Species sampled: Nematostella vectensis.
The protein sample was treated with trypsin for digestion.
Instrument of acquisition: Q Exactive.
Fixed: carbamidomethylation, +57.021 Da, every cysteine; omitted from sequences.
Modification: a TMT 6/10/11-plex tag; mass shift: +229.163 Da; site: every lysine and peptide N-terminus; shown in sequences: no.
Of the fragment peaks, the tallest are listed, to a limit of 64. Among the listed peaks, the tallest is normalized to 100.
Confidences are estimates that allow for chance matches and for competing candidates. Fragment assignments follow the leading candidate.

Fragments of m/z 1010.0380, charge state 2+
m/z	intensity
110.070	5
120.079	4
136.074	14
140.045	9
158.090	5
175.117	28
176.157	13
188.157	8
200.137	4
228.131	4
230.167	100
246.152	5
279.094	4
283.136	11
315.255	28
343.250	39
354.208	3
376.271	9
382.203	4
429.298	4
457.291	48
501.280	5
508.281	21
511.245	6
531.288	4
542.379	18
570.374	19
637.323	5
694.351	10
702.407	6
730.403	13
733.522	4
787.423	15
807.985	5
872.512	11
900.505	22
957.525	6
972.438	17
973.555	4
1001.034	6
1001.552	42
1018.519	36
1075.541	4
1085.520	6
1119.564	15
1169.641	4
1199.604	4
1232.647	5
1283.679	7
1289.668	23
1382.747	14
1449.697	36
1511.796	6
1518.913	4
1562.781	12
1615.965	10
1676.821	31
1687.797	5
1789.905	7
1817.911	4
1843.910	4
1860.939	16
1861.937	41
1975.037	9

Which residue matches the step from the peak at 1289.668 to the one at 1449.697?
A difference of 160.029 is observed; it matches cysteine (C) with carbamidomethylation, residue mass 160.031.

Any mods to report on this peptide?
No reportable modification.

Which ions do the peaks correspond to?
136.074 [immonium Y] | 158.090 [y1-NH3] | 175.117 [y1] | 200.137 [int NI-CO] | 228.131 [int NI] | 230.167 [whole tag] | 246.152 [y2] | 283.136 [int PAN] | 315.255 [a1] | 343.250 [b1] | 382.203 [int PANV] | 429.298 [a2] | 457.291 [b2] | 508.281 [y4] | 511.245 [int PANVE] | 542.379 [a3] | 570.374 [b3] | 637.323 [y5] | 702.407 [a4] | 730.403 [b4] | 787.423 [b5] | 872.512 [a6] | 900.505 [b6] | 973.555 [a7] | 1001.034 [precursor-H2O++] | 1001.552 [b7] | 1018.519 [y9] | 1119.564 [y10] | 1169.641 [b9] | 1232.647 [y11] | 1283.679 [b10] | 1289.668 [y12] | 1382.747 [b11] | 1449.697 [y13] | 1511.796 [b12] | 1562.781 [y14] | 1676.821 [y15]

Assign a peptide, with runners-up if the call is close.
* INICGLTPANVEYVAR (99%)

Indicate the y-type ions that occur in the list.
y1, y2, y4, y5, y9, y10, y11, y12, y13, y14 and y15.

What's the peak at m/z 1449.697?
The signal at m/z 1449.697 corresponds to y13, namely the last 13 residues (CGLTPANVEYVAR), charge 1+.

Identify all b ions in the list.
b1, b2, b3, b4, b5, b6, b7, b9, b10, b11 and b12.

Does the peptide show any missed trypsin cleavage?
No, none.